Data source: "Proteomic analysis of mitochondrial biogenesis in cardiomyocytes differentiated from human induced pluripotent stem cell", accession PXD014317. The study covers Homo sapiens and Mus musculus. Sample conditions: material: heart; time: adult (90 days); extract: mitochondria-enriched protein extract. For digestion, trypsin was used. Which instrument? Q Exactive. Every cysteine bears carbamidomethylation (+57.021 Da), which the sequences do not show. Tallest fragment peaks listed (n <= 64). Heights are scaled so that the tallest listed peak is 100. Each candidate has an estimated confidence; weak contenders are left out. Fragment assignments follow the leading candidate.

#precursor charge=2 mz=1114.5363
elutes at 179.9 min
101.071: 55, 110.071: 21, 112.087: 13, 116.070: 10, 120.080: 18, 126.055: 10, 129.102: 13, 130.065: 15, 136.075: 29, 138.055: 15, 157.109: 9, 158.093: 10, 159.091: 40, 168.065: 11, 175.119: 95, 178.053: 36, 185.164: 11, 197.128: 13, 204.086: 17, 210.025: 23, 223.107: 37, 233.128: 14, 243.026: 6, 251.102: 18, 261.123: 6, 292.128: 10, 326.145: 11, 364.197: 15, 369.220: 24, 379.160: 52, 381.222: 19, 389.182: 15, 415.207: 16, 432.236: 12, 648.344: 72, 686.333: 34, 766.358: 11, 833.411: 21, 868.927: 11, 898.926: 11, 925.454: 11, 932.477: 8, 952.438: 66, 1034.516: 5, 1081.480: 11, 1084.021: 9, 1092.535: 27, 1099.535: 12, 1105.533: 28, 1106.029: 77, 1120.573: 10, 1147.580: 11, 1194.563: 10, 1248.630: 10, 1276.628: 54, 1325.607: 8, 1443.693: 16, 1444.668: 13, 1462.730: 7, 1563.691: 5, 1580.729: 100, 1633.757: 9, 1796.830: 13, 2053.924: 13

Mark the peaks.
1580.729 = y13+; 175.119 = y1+; 1106.029 = parent-NH3++; 648.344 = b5+; 952.438 = y7+; 101.071 = imm. Q; 1276.628 = b11+; 379.160 = b3+; 159.091 = imm. W; 223.107 = a2+; 136.075 = imm. Y; 1105.533 = parent-H2O++; 251.102 = b2+; 415.207 = y3-NH3+; 2053.924 = b17+; 112.087 = imm. R-NH3; 1796.830 = b15+; 432.236 = y3+; 1147.580 = b10+; 898.926 = b15++; 925.454 = y15++; 1081.480 = y8+; 868.927 = y14++; 766.358 = y6+; 1248.630 = a11+; 1194.563 = y9+; 292.128 = YQ internal; 158.093 = y1-NH3+; 1633.757 = b14+; 157.109 = y1-H2O+; 1325.607 = y10+; 1462.730 = b12+; 1563.691 = y13-NH3+; 1034.516 = b9+

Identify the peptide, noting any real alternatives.
1. SYQLRPGTMIEWGNYWAR (0.99)

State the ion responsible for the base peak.
Identity of m/z 1580.729: y13+ - the last 13 residues (PGTMIEWGNYWAR), charge 1+.

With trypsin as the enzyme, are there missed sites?
The peptide contains none.

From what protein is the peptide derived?
Protein NipSnap homolog 2 (NIPSNAP2, O75323, Homo sapiens), residues 191 to 208 (not unique: other genes encoding it, 1).